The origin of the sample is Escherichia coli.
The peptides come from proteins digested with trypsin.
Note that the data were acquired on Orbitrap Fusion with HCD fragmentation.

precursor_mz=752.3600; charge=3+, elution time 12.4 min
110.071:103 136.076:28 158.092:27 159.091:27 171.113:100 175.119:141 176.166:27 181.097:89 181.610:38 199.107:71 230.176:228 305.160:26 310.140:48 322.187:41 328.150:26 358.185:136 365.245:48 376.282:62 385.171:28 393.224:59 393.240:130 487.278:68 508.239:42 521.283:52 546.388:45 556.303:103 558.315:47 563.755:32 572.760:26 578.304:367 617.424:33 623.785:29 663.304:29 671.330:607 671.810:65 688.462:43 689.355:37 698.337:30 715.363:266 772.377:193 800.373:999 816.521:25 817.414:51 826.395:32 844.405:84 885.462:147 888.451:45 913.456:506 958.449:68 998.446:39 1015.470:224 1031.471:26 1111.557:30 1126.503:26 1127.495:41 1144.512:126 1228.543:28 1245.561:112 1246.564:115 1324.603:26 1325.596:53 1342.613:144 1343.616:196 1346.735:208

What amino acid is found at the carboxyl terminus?
It is arginine (R).

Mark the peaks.
- 175.119: y1 +R
- 322.187: y2 +F
- 393.224: y3 +A
- 521.283: y4 +Q
- 578.304: y5 +G
- 715.363: y6 +H
- 358.185: y6++
- 844.405: y7 +E
- 958.449: y8 +N
- 1015.470: y9 +G
- 508.239: y9++
- 1144.512: y10 +E
- 572.760: y10++
- 1245.561: y11 +T
- 1342.613: y12 +P
- 671.810: y12++
- 671.330: b3 +[TMT6plex]-YYD
- 800.373: b4 +E
- 913.456: b5 +L
- 1111.557: b7 +PT
- 158.092: y1-NH3
- 305.160: y2-NH3
- 698.337: y6-NH3
- 826.395: y7-H2O
- 998.446: y9-NH3
- 1126.503: y10-H2O
- 1127.495: y10-NH3
- 563.755: y10-H2O++
- 1228.543: y11-NH3
- 1324.603: y12-H2O
- 1325.596: y12-NH3
- 663.304: y12-NH3++
- 171.113: int. PT-CO
- 181.097: int. PT-H2O
- 199.107: int. PT
- 310.140: int. PTE-H2O
- 328.150: int. PTE
- 385.171: int. PTEG
- 110.071: imm(H)
- 136.076: imm(Y)
- 1246.564: y11 iso1
- 1343.616: y12 iso1

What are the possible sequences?
[TMT6plex]-YYDELPTEGNEHGQAFR (99%)

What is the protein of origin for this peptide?
Fumarate hydratase class I, aerobic (fumA, Q8X4P8), residues 252 to 268; number of other genes with the same peptide: 2.